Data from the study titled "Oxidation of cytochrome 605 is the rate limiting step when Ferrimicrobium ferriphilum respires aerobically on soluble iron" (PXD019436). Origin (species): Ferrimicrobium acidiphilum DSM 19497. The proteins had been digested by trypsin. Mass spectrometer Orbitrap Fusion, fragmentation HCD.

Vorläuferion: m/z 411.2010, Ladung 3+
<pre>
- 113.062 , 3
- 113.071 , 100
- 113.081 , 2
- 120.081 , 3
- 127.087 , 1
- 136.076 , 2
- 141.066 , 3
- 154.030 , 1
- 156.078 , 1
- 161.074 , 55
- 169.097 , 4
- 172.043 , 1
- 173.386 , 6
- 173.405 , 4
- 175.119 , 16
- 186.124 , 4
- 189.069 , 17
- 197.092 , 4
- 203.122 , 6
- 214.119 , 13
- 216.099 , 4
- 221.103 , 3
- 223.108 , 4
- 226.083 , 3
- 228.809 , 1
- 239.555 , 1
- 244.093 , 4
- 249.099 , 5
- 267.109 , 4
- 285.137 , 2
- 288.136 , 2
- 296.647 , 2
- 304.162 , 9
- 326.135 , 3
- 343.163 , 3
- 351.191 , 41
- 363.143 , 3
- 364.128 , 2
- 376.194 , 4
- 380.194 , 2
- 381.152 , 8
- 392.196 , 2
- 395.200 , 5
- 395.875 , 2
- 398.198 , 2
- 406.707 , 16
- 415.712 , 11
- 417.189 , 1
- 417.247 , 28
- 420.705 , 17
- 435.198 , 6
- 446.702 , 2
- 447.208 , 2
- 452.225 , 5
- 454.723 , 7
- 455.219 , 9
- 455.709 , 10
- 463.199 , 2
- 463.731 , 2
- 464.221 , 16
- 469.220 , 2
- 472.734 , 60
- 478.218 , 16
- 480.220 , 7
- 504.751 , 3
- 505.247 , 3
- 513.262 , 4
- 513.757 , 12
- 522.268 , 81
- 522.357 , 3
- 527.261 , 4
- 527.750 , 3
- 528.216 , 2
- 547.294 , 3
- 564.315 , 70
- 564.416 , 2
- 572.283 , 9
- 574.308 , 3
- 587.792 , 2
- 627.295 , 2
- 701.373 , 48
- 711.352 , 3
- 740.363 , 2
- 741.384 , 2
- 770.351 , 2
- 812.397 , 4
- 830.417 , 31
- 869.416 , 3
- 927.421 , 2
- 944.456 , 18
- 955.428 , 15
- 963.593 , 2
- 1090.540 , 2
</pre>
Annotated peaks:
- 120.081: imm(F)
- 161.074: a2
- 175.119: y1
- 186.124: internal-VN-28
- 189.069: b2
- 214.119: internal-VN
- 216.099: internal-NE-28
- 226.083: internal-NE-18
- 244.093: internal-NE
- 249.099: internal-EH-18
- 267.109: internal-EH
- 285.137: internal-HF
- 288.136: b3
- 304.162: y2
- 326.135: b6-17(2+)
- 343.163: internal-VNE
- 351.191: y5(2+)
- 363.143: internal-NEH-18
- 381.152: internal-NEH
- 392.196: y9(3+)
- 406.707: y6-18(2+)
- 415.712: y6(2+)
- 417.247: y3
- 463.731: y7-18(2+)
- 464.221: y7-17(2+)
- 472.734: y7(2+)
- 480.220: internal-VNEH
- 513.262: y8-18(2+)
- 513.757: y8-17(2+)
- 522.268: y8(2+)
- 527.261: internal-EHFL
- 547.294: y4-17
- 564.315: y4
- 587.792: y9(2+)
- 701.373: y5
- 830.417: y6
- 944.456: y7
Proposed peptide: GMVNEHFLER
Est. probability: 99%
Mods: none
Monoisotopic mass: 1230.5815 Da
Precursor error: -0.3 ppm
Matched intensity: 66%
Backbone bonds with an ion: 9 of 9
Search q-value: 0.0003
Protein: Hydroxypyruvate reductase (FEAC_28300, A0A0D8FQ46)
Protein positions: 198-207
Species: Ferrimicrobium acidiphilum
Precursor neutral mass: 1230.581 Da
Order not fixed by the main ion series: none